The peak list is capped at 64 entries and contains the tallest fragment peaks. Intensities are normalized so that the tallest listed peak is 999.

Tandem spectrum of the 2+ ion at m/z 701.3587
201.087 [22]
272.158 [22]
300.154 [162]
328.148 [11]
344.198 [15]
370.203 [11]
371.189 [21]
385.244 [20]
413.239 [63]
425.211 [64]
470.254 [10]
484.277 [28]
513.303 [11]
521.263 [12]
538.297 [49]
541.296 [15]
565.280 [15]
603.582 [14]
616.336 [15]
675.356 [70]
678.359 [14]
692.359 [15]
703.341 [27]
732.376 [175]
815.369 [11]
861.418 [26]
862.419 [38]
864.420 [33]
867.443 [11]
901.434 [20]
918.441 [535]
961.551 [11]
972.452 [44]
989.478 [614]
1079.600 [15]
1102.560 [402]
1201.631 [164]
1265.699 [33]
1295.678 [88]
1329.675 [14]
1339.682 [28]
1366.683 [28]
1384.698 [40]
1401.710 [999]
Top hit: AEVLAGEGHLYSR
Confidence: 0.99
Other contenders: none found
PTMs: none | Formula: C61H96N18O20 | Calculated monoisotopic mass: 1400.7048 Da | Cleavages seen: 9 of 12 | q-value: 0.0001 | Source protein: Fatty acid synthase (Fasn, P19096) | Taxon: Mus musculus | Neutral mass: 1400.703 Da | Cleavage: one end was not made by the enzyme
Peak assignments:
* 1401.710 = p+
* 989.478 = y(9)+
* 918.441 = y(8)+
* 1102.560 = y(10)+
* 732.376 = y(6)+
* 1201.631 = y(11)+
* 300.154 = b(3)+
* 675.356 = y(5)+
* 425.211 = y(3)+
* 413.239 = b(4)+
* 538.297 = y(4)+
* 972.452 = y(9)-NH3+
* 864.420 = b(9)+
* 484.277 = b(5)+
* 861.418 = y(7)+
* 272.158 = a(3)+
* 201.087 = b(2)+
* 371.189 = internal LAGE
* 385.244 = a(4)+
* 541.296 = b(6)+
* 692.359 = p-H2O++
* 513.303 = a(6)+

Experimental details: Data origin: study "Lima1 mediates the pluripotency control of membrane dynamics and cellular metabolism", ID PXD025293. The analysed material came from Mus musculus. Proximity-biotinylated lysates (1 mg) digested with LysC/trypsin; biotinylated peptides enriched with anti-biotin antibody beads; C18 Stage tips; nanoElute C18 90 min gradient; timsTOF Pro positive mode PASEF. Sample details: treatment: proximity-dependent biotinylation of Lima1 interactors; extract: anti-biotin antibody enrichment of biotinylated peptides. The proteins underwent trypsin digestion. Run on timsTOF Pro. Peaks come from MaxQuant's processed lists, in which most multiply charged fragments are given as 1+.